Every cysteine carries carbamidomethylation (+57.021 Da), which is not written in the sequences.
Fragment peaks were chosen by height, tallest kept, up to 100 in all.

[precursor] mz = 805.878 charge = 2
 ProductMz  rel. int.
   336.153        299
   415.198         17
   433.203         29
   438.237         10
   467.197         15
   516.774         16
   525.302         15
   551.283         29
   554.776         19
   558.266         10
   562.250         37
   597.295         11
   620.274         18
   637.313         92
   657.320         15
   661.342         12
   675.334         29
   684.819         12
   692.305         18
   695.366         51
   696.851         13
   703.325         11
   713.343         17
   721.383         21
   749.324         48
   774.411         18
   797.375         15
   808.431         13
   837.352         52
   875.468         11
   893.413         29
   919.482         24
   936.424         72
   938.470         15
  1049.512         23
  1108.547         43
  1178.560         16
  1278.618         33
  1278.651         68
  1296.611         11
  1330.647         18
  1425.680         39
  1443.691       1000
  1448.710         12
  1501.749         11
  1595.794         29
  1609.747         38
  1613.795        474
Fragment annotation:
837.352	y7
936.424	y8 +V
1049.512	y9 +I
1178.560	y10 +E
684.819	y11^2 +W[Trp->Kynurenin]
433.203	b3 +ELW[Trp->Kynurenin]
562.250	b4 +E
675.334	b5 +I
774.411	b6 +V
415.198	b3-H2O
657.320	b5-H2O
797.375	p-NH3^2
Shortlist:
1) ELW[Trp->Kynurenin]EIVDTSEETR [0.40]
2) none of these [0.60]

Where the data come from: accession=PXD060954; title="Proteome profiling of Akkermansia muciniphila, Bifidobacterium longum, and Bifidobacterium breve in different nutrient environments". The sample comes from Akkermansia muciniphila ATCC BAA-835. Sample conditions: strain: ATCC BAA-835; treatment: monoculture; medium: BHI base medium; material: cell pellet; time: 24 h. Proteins were proteolysed with trypsin. These spectra were measured on timsTOF Pro.